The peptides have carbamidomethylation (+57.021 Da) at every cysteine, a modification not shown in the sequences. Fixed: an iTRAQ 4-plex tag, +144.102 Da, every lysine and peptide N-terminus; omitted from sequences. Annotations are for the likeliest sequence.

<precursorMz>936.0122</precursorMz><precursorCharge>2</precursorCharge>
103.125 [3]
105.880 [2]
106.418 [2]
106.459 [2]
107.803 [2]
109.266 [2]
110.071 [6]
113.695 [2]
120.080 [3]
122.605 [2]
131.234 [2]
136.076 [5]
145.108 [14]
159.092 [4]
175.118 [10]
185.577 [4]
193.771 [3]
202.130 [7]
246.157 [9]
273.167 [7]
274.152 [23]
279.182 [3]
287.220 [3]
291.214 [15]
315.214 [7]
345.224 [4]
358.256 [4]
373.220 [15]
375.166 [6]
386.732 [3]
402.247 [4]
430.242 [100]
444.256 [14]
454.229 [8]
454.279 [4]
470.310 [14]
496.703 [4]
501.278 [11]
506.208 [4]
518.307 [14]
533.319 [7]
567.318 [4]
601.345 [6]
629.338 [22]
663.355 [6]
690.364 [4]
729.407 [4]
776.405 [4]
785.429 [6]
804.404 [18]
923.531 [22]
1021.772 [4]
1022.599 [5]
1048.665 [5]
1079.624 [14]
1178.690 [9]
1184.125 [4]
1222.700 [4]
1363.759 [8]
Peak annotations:
b1	274.152
y8-64	923.531
b5	629.338
b2	373.220
y10-64	1079.624
cleaved tag	145.108
y4-64	470.310
b3	444.256
b4	501.278
y1	175.118
a1	246.157
y11-64	1178.690
internal PLQD	454.229
a5	601.345
b7	785.429
y9-64	1022.599
a2	345.224
b11	1222.700
Sequence: EVAGQVGVPLQDLM(ox)VR
ID confidence: almost certain
Mods: oxidation on M14
Theoretical neutral mass: 1870.0104 Da
Matched intensity: 41%
Bonds covered: 8 of 15
Order taken from the database: V6-G7, V8-Q11, D12-V15

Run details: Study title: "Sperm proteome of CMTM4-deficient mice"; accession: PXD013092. Sampled organism(s): Mus musculus. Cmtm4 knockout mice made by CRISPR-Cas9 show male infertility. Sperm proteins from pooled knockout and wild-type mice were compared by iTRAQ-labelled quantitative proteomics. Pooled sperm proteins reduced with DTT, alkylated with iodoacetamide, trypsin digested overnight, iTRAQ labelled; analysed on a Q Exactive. Experimental condition: material: sperm; itraq mix: Cmtm4 knockout and wild type. Cleavage enzyme: trypsin. The mass spectrometer used for acquisition was Q Exactive.